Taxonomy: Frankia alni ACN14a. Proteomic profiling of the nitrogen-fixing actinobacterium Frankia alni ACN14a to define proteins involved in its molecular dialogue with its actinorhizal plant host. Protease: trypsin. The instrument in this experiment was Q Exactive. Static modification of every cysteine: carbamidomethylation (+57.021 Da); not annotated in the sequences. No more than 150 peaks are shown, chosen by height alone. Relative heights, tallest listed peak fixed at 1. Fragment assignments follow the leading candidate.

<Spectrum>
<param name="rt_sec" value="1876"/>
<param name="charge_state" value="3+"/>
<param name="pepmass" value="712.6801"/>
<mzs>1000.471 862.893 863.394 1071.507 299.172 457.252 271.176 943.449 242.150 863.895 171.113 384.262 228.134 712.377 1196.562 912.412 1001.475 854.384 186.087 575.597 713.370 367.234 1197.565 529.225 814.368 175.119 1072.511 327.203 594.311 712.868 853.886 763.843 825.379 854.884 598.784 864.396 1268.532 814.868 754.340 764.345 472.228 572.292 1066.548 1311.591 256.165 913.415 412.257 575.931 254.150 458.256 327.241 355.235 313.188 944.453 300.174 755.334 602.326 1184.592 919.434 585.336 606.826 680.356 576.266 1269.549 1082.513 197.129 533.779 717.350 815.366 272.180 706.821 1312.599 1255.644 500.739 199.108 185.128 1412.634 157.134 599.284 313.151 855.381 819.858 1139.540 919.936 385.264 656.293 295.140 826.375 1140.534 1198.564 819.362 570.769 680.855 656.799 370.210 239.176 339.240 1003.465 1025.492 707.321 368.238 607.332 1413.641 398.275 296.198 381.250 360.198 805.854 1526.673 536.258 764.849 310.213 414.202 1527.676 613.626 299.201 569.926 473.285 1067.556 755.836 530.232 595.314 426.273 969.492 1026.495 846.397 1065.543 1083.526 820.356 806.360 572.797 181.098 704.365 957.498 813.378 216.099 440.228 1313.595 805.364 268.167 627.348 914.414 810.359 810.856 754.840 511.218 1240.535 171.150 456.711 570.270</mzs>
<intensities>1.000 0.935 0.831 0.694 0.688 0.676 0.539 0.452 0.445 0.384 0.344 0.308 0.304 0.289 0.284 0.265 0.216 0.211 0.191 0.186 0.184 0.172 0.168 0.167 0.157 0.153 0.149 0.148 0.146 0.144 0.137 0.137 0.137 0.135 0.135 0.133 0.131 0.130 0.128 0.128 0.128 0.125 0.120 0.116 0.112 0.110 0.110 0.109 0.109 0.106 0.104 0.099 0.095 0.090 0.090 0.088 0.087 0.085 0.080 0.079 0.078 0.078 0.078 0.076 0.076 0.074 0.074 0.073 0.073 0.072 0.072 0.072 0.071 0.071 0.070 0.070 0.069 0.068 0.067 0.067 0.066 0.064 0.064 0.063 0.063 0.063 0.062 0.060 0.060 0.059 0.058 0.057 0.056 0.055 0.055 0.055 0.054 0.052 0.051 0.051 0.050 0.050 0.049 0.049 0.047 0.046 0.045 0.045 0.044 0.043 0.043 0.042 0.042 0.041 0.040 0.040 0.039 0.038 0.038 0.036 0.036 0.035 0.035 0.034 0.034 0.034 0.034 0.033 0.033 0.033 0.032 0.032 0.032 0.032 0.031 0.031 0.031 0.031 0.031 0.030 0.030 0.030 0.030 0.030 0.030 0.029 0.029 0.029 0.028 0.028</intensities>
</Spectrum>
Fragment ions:
* 175.119 = y1 +R
* 360.198 = y3 +GQ
* 457.252 = y4 +P
* 594.311 = y5 +H
* 754.340 = y6 +C
* 825.379 = y7 +A
* 912.412 = y8 +S
* 456.711 = y8^2+
* 1025.492 = y9 +L
* 1082.513 = y10 +G
* 1139.540 = y11 +G
* 570.270 = y11^2+
* 1196.562 = y12 +G
* 598.784 = y12^2+
* 1311.591 = y13 +D
* 656.293 = y13^2+
* 1412.634 = y14 +T
* 706.821 = y14^2+
* 1526.673 = y15 +N
* 763.843 = y15^2+
* 814.368 = y16^2+ +T
* 862.893 = y17^2+ +P
* 919.434 = y18^2+ +L
* 171.113 = b2 +LG
* 228.134 = b3 +G
* 299.172 = b4 +A
* 412.257 = b5 +L
* 440.228 = y4-NH3
* 805.364 = y16-H2O^2+
* 805.854 = y16-NH3^2+
* 853.886 = y17-H2O^2+
* 854.384 = y17-NH3^2+
* 1003.465 = y21-NH3^2+
* 271.176 = a4
* 384.262 = a5
* 157.134 = int AL-CO
* 181.098 = int PT-H2O
* 185.128 = int AL
* 186.087 = int GQ
* 199.108 = int PT
* 216.099 = int TN
* 295.140 = int PTN-H2O
* 313.151 = int PTN
* 414.202 = int PTNT
* 529.225 = int PTNTD
* 272.180 = a4 isotope
* 300.174 = b4 isotope
* 385.264 = a5 isotope
* 458.256 = y4 isotope
* 530.232 = int PTNTD isotope
* 595.314 = y5 isotope
* 599.284 = y12^2+ isotope
* 656.799 = y13^2+ isotope
* 707.321 = y14^2+ isotope
* 764.345 = y15^2+ isotope
* 764.849 = y15^2+ 2nd isotope
* 806.360 = y16-NH3^2+ isotope
* 814.868 = y16^2+ isotope
* 815.366 = y16^2+ 2nd isotope
* 826.375 = y7 isotope
* 854.884 = y17-NH3^2+ isotope
* 855.381 = y17-NH3^2+ 2nd isotope
* 863.394 = y17^2+ isotope
* 863.895 = y17^2+ 2nd isotope
* 864.396 = y17^2+ 3rd isotope
* 913.415 = y8 isotope
* 914.414 = y8 2nd isotope
* 919.936 = y18^2+ isotope
* 1026.495 = y9 isotope
* 1140.534 = y11 isotope
* 1197.565 = y12 isotope
* 1198.564 = y12 2nd isotope
* 1312.599 = y13 isotope
* 1313.595 = y13 2nd isotope
* 1413.641 = y14 isotope
* 1527.676 = y15 isotope
Peptide call: LGGALPTNTDGGGLSACHPGQR (confident)
Modifications: only the fixed ones
Chemical formula: C87H142N30O31S
Bond coverage: 19 of 21
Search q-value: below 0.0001
From protein: Thiolase (FRAAL3420, Q0RK94)
Position in protein: 313-334
Measured neutral mass: 2135.018 Da
Residues whose order the peaks leave open: L1-G2, G20-Q21
Probably mixed in: VAALAGPEDEQAVR (2+, m/z 713.37): b3 242.150, b4 355.235, b5 426.273, y4 473.285, y5 602.326, y6 717.350, y7 846.397, y8 943.449, y9 1000.471, y10 1071.507, y11 1184.592